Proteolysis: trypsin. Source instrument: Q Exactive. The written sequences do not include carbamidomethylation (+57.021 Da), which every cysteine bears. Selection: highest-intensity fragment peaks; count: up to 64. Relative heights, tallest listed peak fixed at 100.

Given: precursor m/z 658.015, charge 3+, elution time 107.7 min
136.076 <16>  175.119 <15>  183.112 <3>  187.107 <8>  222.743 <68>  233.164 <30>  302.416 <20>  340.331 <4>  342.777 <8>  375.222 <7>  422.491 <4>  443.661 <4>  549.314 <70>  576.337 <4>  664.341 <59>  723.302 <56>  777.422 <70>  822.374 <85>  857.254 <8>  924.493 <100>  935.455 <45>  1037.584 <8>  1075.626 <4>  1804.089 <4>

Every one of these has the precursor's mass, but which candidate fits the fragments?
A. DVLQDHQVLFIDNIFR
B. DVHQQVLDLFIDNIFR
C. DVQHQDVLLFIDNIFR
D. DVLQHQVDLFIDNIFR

Answer: C (DVQHQDVLLFIDNIFR).

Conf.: confident
Peak labels: {"175.119": "y1+", "187.107": "a2+", "549.314": "y4+", "664.341": "y5+", "723.302": "b6+", "777.422": "y6+", "822.374": "b7+", "924.493": "y7+", "935.455": "b8+", "1037.584": "y8+"}